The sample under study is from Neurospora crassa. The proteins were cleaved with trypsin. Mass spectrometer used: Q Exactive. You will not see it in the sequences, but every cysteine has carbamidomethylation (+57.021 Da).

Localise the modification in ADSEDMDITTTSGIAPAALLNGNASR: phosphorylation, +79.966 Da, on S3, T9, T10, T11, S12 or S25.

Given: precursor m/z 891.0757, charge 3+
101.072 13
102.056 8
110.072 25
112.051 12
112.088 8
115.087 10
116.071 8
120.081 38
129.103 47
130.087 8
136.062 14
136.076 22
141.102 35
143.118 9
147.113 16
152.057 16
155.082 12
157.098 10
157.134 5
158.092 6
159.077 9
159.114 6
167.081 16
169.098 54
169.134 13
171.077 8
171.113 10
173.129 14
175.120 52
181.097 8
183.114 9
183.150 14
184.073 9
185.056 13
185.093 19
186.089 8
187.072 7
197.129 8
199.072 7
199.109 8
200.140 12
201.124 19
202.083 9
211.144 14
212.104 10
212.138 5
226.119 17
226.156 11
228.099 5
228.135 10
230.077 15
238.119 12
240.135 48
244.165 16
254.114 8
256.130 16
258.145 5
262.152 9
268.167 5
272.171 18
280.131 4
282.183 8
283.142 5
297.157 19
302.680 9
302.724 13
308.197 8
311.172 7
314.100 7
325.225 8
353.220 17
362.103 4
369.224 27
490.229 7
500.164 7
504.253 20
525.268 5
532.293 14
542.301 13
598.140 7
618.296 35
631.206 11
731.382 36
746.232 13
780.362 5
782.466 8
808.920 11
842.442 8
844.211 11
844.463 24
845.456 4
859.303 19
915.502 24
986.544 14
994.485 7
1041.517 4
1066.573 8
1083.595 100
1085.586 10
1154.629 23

The ion evidence from b5 at 598.140 and b7 at 844.211 matches a modified S3 and not a modification on T9. The observation of b5 at 598.140 and b7 at 844.211 is consistent with S3 and inconsistent with T10. On the basis of b5 at 598.140 and b7 at 844.211, the site that fits is S3, not T11. The modification resides on S3; written in full, ADS[Phospho]EDMDITTTSGIAPAALLNGNASR.

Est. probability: 90%
Peaks accounted for:
ion	m/z
y1	175.12
y2	262.15
y5	504.25
y6	618.30
y7	731.38
y8	844.46
y9	915.50
y10	986.54
y11	1083.60
y11++	542.30
y12	1154.63
b2	187.07
b5	598.14
b7	844.21
y1-NH3	158.09
y11-NH3	1066.57
b5-H3PO4	500.16
b6-H3PO4	631.21
b7-H3PO4	746.23
a2	159.08
internal-APA	240.14
internal-SGI	258.15
internal-IAP	282.18
internal-APAA	311.17
internal-IAPA	353.22
internal-DMD	362.10
Imm-E	102.06
Imm-R-NH3	112.09